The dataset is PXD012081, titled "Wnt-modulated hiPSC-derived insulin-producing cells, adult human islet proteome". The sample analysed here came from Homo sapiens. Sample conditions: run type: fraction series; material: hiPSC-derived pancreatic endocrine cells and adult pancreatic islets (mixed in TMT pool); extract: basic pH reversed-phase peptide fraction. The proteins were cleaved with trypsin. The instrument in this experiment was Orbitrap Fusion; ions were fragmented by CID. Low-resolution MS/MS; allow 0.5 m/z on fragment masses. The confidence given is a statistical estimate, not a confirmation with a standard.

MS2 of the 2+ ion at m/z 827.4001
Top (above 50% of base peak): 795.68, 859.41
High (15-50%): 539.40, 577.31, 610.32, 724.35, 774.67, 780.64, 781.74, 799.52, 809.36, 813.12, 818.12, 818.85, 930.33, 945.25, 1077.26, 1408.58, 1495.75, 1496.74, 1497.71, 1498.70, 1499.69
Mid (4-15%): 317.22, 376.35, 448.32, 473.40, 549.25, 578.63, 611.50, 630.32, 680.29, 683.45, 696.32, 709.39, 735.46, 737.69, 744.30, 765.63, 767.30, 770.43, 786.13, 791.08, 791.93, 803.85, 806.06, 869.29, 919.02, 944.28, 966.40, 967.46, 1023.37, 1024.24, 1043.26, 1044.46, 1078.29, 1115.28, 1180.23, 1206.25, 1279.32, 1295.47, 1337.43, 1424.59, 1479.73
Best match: [TMT6plex]-SMEFAPC[Carbamidomethyl]QVEAR - confident
Molecular formula: C67[13C]4H113N18[15N]O22S2; Monoisotopic mass: 1652.7854 Da; Precursor error: +0.2 ppm; Share of listed intensity explained: 38%; Bonds covered: 7 of 11; From protein: Nuclear pore membrane glycoprotein 210 (NUP210, Q8TEM1); Taxon: Homo sapiens; Termini: one end was not made by the enzyme; Residues the ladder does not order: P6-E10
Ion assignments:
| m/z | ion |
|---|---|
| 317.22 | b(1) |
| 448.32 | b(2) |
| 539.40 | y(9)^2+ |
| 549.25 | a(3) |
| 577.31 | b(3) |
| 696.32 | a(4) |
| 724.35 | b(4) |
| 744.30 | y(6)-18 |
| 767.30 | a(5) |
| 795.68 | b(5) |
| 859.41 | y(7) |
| 930.33 | y(8) |
| 1077.26 | y(9) |
| 1078.29 | y(9) 13C |
| 1337.43 | y(11) |
| 1408.58 | b(10) |
| 1479.73 | b(11) |